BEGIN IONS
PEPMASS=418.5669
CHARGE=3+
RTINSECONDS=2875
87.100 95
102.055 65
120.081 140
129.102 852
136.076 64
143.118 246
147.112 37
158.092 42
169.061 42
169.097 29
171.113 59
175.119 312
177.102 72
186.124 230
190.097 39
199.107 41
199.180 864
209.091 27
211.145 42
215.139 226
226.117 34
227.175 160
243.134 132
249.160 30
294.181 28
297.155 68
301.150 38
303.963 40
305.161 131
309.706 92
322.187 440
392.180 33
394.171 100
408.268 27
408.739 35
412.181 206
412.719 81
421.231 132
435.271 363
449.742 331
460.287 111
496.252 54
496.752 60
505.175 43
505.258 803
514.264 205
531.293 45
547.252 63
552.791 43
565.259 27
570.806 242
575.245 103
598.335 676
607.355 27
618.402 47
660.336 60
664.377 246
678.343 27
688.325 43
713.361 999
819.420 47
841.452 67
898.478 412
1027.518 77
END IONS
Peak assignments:
y1 +R 175.119
y2 +F 322.187
y3 +I 435.271
y4 +Y 598.335
y5 +D 713.361
y6 +K 841.452
y6(2+) 421.231
y7 +G 898.478
y7(2+) 449.742
y8 +E 1027.518
y8(2+) 514.264
y9(2+) +L 570.806
b2 +LL 227.175
b7 819.420
y1-NH3 158.092
y2-NH3 305.161
y6-NH3(2+) 412.719
y8-H2O(2+) 505.258
a2 199.180
internal GK 186.124
internal LE-CO 215.139
internal LE 243.134
internal GKD 301.150
internal DYI 392.180
imm. E 102.055
imm. F 120.081
imm. Y 136.076
Interpretation: LLEGKDYIFR
Certainty: confident, 99%
Chemical formula: C59H92N14O16; Theoretical neutral mass: 1252.6816 Da; Mass error: -2.2 ppm; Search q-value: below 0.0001; From protein: Titin (Ttn, A2ASS6); Location: 18765-18774; Protein's organism: Mus musculus; Precursor neutral mass: 1252.679 Da; Order not shown by the fragments: none

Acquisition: Species sampled: Mus musculus. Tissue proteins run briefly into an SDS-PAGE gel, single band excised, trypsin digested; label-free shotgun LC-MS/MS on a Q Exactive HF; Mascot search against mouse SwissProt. Enzyme used for proteolysis: trypsin. Recorded with HCD fragmentation (instrument: Q Exactive HF).